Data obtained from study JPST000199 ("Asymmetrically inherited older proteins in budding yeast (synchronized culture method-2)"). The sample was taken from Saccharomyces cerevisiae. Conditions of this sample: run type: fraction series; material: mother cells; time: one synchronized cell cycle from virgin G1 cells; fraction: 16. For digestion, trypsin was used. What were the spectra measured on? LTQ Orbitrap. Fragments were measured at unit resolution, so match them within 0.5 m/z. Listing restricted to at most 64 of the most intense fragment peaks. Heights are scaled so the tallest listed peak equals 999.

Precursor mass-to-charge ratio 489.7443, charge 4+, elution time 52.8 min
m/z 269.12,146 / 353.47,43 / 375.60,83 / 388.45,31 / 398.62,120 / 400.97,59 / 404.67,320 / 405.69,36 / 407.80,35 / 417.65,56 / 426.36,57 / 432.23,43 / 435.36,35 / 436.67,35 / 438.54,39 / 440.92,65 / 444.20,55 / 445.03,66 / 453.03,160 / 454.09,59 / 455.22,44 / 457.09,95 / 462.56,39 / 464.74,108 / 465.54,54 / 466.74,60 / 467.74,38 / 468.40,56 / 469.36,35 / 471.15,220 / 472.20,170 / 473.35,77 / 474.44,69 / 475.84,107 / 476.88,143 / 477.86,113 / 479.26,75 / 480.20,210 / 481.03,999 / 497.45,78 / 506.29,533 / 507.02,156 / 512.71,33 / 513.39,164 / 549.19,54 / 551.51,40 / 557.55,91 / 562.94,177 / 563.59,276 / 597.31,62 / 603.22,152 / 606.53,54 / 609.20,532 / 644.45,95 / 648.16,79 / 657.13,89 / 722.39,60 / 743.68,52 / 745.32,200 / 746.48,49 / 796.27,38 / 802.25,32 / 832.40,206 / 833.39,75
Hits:
  MHLQDK[Label:13C(6)]DHISTMC[Carbamidomethyl]LSK[Label:13C(6)], very high
PTMs: a heavy SILAC label on K6, carbamidomethylation on C13 and a heavy SILAC label on K16
Formula: C68[13C]12H134N24O26S3
Theoretical neutral mass: 1954.9466 Da
Backbone bonds with an ion: 7 of 15
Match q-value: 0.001
Protein: Translation initiation factor eIF2B subunit epsilon (GCD6, P32501)
Species: Saccharomyces cerevisiae
Precursor neutral mass: 1954.948 Da
Order taken from the database: L3-H8, C13-K16
What each peak is: {"b8(2+)": 506.29, "y15(3+)": 609.20, "b10(3+)": 404.67, "y7": 832.40, "y6": 745.32, "b9(2+)": 562.94, "y4": 513.39, "b2": 269.12, "y5": 644.45, "b11(2+)": 657.13, "y7 13C": 833.39, "b12(2+)": 722.39, "y6 13C": 746.48}